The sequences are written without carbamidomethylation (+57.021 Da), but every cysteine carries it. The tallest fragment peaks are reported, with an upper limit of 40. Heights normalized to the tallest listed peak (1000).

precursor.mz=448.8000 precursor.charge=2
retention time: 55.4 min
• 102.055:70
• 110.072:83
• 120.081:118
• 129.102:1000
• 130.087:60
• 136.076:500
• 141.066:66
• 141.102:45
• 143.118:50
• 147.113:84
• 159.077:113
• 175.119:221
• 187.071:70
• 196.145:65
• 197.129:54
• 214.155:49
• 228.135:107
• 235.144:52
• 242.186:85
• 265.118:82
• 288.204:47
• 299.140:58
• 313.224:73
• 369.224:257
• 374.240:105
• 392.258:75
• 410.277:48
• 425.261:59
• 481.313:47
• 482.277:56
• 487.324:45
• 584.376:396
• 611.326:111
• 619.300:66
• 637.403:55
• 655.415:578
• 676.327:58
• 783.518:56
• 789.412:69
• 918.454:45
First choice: LKAPLGGLK - 99%
Formula: C42H77N11O10 | Theoretical neutral mass: 895.5855 Da | Error: -0.0 ppm | Matched intensity: 52% | Bonds covered: 7 of 8 | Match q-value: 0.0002 | Precursor neutral mass: 895.585 Da | Order not shown by the fragments: none
Interpreted peaks:
y1-H2O+ 129.102
y1-NH3+ 130.087
y1+ 147.113
b4-NH3++ 197.129
internal-LGG 228.135
b2+ 242.186
b3+ 313.224
y4+ 374.240
y8++ 392.258
b4+ 410.277
y5+ 487.324
y6+ 584.376
b7+ 637.403
y7+ 655.415

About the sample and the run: The enzyme used for digestion was trypsin. The instrument in this experiment was Q Exactive.